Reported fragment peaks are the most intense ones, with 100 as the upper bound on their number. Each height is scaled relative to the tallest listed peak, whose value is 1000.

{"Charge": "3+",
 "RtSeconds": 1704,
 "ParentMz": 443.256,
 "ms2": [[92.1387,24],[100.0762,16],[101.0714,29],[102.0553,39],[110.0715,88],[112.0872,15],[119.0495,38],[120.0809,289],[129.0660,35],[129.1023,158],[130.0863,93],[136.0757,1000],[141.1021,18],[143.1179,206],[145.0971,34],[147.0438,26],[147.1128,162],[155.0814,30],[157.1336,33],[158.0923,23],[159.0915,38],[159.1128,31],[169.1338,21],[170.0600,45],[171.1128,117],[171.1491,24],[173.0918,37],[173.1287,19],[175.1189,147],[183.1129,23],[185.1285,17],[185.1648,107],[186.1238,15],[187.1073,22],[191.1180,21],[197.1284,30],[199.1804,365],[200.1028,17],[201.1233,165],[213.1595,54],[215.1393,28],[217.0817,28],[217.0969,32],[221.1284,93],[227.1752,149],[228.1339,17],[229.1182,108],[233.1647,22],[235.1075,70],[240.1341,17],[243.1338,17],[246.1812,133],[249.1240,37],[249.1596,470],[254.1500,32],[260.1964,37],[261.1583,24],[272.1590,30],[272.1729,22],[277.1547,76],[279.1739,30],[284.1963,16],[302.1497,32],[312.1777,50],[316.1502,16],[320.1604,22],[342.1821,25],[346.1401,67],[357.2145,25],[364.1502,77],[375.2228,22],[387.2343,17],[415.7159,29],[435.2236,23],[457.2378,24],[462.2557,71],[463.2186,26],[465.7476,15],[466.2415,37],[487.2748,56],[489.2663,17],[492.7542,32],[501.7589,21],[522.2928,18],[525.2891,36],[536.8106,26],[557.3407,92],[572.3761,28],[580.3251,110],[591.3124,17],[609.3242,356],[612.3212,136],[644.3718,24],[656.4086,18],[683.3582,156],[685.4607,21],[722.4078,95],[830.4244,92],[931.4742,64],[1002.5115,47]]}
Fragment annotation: 110.07 = H immonium, 112.09 = R-NH3 immonium, 120.08 = F immonium, 158.09 = y_1-NH3, 175.12 = y_1, 199.18 = a_2, 227.18 = b_2, 254.15 = internal-VAT-H2O, 272.16 = internal-VAT, 284.20 = internal-LVA, 302.15 = internal-ATF-H2O, 312.18 = y_2, 320.16 = internal-ATF, 342.18 = y_6++, 415.72 = y_7++, 457.24 = y_8-H2O++, 466.24 = y_8++, 492.75 = y_9-H2O++, 501.76 = y_9++, 525.29 = y_4, 612.32 = y_5, 683.36 = y_6, 830.42 = y_7, 931.47 = y_8, 1002.51 = y_9
Interpretation: ILVATFASNVHR - low, 50%; IIVATFASNVHR - low, 50%
Leucine and isoleucine cannot be told apart here.
Precursor neutral mass: 1326.746 Da

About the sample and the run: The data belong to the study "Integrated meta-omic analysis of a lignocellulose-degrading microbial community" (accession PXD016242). The sample: organism: SEM1b microbial consortium (Ruminiclostridium thermocellum, Coprothermobacter proteolyticus, Methanothermobacter thermautotrophicus and others); material: cells from culture; medium: spruce cellulose medium; time: 23 h. Digestion of the proteins employed trypsin. Spectra were acquired by HCD fragmentation; the instrument was Q Exactive.